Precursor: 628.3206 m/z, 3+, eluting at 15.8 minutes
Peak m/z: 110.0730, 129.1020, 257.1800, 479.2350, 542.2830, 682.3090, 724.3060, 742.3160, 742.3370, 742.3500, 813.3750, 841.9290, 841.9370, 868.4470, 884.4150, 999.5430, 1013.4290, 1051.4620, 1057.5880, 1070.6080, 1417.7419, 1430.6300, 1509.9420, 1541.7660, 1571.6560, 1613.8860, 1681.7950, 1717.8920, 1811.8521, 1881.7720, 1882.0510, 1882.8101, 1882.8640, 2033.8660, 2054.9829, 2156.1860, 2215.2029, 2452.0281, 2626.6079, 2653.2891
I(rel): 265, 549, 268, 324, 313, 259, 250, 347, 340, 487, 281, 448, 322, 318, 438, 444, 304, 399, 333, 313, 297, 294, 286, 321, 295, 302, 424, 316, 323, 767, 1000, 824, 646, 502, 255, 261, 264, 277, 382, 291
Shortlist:
1) VTNNLKSLEAASEKYSE (prob. 90%)
Modified residues: none
Chemical formula: C80H131N21O31
Precursor error: +4.2 ppm
Explained intensity: 25%
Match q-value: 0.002
Species: Homo sapiens
Stretches of unproven order: V1-T2, N3-L5, K6-L8, S12-S16
Fragment matches:
542.28  b5
724.31  y6-H2O
742.32  y6
813.38  y7
841.93  y15++
868.45  b16++
884.42  y8
999.54  b9
1013.43  y9
1070.61  b10
1717.89  b16-H2O

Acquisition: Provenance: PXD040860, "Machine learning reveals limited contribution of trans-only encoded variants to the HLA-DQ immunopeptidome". This sample is of Homo sapiens origin. Experimental condition: run type: fraction series; strain: IHW09031; material: HLA-homozygous B lymphoblastoid cells; medium: RPMI with 15% fetal bovine serum and sodium pyruvate; extract: HLA-DQ-bound peptides (SPVL3 antibody affinity eluate); fraction: RP-HPLC fraction 21. No protease step here; the peptides were measured undigested. The measurements were made on TripleTOF 5600.